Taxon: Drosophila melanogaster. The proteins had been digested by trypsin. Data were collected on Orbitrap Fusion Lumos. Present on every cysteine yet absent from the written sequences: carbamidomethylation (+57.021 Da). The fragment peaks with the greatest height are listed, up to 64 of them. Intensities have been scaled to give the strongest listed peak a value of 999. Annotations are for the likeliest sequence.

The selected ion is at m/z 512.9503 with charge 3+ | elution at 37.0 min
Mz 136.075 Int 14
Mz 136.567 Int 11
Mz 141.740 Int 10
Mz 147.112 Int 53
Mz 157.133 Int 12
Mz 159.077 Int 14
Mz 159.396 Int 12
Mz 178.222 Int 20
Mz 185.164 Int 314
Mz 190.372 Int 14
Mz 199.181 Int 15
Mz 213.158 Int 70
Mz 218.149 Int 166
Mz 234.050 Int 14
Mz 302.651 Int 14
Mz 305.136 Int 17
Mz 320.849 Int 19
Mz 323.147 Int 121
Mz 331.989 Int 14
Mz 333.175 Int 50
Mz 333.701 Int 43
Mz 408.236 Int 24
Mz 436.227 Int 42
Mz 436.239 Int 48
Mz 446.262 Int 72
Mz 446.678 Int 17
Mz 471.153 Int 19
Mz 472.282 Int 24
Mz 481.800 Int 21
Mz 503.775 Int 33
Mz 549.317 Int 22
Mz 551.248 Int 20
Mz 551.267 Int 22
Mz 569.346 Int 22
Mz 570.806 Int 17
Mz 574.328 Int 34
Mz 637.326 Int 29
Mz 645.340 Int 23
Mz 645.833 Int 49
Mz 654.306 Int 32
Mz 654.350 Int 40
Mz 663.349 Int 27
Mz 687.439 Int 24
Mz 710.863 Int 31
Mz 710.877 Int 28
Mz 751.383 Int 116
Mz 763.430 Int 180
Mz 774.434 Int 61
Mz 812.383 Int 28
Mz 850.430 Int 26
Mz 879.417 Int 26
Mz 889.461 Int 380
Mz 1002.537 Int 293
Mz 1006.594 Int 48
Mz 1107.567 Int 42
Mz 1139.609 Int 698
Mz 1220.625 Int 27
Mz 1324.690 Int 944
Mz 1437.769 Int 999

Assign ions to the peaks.
147.112 (y1) | 185.164 (a2) | 213.158 (b2) | 218.149 (y2) | 323.147 (int GQH) | 333.175 (y3) | 436.227 (y8-H2O(2+)) | 446.262 (y4) | 574.328 (y5) | 710.877 (y13-NH3(2+)) | 774.434 (y7) | 850.430 (b8) | 889.461 (y8) | 1002.537 (y9) | 1139.609 (y10) | 1324.690 (y12) | 1437.769 (y13)

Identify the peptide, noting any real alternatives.
VLGQHIDSLQLDAK
ID confidence: 99%
Competing matches: none

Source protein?
Dynein light intermediate chain (Dlic, Q9VZ20), residues 150 to 163.

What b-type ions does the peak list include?
b2 and b8.

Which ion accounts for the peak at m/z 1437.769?
m/z 1437.769 represents y13, namely the last 13 residues (LGQHIDSLQLDAK), charge 1+.

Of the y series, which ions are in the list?
y1, y2, y3, y4, y5, y7, y8, y9, y10, y12 and y13.